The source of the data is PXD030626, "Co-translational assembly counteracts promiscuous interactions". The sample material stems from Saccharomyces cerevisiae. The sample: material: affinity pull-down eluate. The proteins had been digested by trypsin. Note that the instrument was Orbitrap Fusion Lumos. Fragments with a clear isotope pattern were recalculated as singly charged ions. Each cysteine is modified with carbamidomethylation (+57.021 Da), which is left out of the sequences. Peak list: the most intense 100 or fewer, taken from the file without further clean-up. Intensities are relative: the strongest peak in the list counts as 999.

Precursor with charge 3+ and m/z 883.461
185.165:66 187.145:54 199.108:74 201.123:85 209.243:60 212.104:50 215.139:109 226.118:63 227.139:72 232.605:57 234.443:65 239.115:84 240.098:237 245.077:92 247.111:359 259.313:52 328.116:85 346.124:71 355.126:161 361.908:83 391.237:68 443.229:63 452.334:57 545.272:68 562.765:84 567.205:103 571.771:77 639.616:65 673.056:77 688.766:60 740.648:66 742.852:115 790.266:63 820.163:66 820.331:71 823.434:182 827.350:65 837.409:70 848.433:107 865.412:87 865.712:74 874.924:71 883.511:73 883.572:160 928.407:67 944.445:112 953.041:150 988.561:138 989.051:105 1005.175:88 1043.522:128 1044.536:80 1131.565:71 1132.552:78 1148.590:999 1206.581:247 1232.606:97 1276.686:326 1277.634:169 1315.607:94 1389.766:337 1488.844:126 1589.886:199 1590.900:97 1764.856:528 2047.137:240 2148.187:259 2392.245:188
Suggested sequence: QQDETAATTITVIKPTLETMETVK
Estimated confidence: 0.90
Formula: C113H194N28O42S; Calculated mass: 2647.3626 Da; Share of listed intensity explained: 49%; Bond coverage: 11 of 23; Order taken from the database: D3-E4, T8-I10, P15-L17, E18-K24
Matched peaks: 837.41 [y7], 1148.59 [y10], 1276.69 [y11], 1389.77 [y12], 1488.84 [y13], 1589.89 [y14], 953.04 [y17²⁺], 988.56 [y18²⁺], 2047.14 [y19], 2148.19 [y20], 2392.25 [y22], 1131.57 [y10-NH3], 239.12 [b2-H2O], 240.10 [b2-NH3], 355.13 [b3-NH3], 827.35 [b8-H2O], 928.41 [b9-H2O], 187.15 [internal-TI-CO], 199.11 [internal-PT], 201.12 [internal-TV], 215.14 [internal-TI], 245.08 [internal-DE], 328.12 [internal-DET-H2O], 346.12 [internal-DET], 1590.90 [y14 isotope]